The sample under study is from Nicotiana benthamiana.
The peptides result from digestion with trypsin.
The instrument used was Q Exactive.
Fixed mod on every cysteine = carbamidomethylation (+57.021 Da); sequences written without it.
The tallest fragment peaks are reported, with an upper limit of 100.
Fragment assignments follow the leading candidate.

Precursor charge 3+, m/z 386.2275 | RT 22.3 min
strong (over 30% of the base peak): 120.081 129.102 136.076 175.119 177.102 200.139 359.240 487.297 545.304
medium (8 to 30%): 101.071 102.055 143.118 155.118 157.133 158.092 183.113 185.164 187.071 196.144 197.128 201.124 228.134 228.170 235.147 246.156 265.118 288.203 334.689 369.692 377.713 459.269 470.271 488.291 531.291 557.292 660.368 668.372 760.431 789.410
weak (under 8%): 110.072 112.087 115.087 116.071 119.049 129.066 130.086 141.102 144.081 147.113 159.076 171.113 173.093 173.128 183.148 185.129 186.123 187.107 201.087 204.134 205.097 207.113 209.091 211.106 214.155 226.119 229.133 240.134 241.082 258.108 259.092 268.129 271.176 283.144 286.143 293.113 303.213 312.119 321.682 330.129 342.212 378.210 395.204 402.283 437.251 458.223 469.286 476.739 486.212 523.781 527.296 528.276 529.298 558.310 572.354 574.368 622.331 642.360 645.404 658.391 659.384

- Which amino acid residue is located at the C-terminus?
  Arginine [R].

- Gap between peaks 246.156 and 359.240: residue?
  It works out to 113.084, which fits leucine or isoleucine (L/I) (residue mass 113.084).

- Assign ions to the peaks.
  101.071 -> imm(Q), 102.055 -> imm(E), 112.087 -> imm(R-NH3), 158.092 -> y1-NH3, 175.119 -> y1, 228.170 -> b2, 246.156 -> y2, 312.119 -> int EEA-H2O, 330.129 -> int EEA, 342.212 -> y3-NH3, 359.240 -> y3, 458.223 -> int KEEA, 469.286 -> y4-H2O, 470.271 -> y4-NH3, 487.297 -> y4, 529.298 -> y9(2+), 557.292 -> b5

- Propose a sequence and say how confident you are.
  VKEEALQLAR
Estimated probability: 0.99
Alternative assignments: none in contention

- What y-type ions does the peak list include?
  y1, y2, y3, y4 and y9.

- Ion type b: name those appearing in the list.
  b2 and b5.

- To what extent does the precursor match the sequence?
  Since the calculated m/z is 386.2277, the error works out to -0.4 ppm.